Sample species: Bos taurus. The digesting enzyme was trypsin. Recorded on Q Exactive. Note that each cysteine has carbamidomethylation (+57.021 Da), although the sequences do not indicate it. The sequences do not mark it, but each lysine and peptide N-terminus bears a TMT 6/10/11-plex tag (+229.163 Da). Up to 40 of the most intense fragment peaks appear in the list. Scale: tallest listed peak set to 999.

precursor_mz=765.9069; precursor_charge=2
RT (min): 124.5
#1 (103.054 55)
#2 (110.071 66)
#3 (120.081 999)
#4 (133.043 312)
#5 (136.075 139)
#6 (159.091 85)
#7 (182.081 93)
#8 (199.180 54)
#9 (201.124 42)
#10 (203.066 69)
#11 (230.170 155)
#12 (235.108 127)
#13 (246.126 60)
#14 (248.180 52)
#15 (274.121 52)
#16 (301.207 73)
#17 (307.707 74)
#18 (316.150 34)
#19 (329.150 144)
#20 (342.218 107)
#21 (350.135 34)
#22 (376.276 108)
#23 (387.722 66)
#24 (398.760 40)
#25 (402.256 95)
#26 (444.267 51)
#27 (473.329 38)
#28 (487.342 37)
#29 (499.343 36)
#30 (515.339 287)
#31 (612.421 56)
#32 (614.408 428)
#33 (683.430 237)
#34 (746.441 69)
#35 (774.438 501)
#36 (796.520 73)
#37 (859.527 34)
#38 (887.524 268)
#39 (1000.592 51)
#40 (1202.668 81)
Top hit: ATLVCLISDFY [0.99]
Modified residues: only the fixed ones
Matched intensity: 74%
Termini: one end was not made by the enzyme
Residues the ladder does not order: I7-D9
Peak assignments: 120.081 -> immonium F, 133.043 -> immonium C(cam), 136.075 -> immonium Y, 182.081 -> y1, 201.124 -> internal IS, 203.066 -> internal SD, 230.170 -> whole tag, 246.126 -> internal CL-CO, 274.121 -> internal CL, 301.207 -> b1, 316.150 -> internal ISD, 329.150 -> y2, 350.135 -> internal SDF, 402.256 -> b2, 487.342 -> a3, 515.339 -> b3, 614.408 -> b4, 746.441 -> a5, 774.438 -> b5, 859.527 -> a6, 887.524 -> b6, 1202.668 -> b9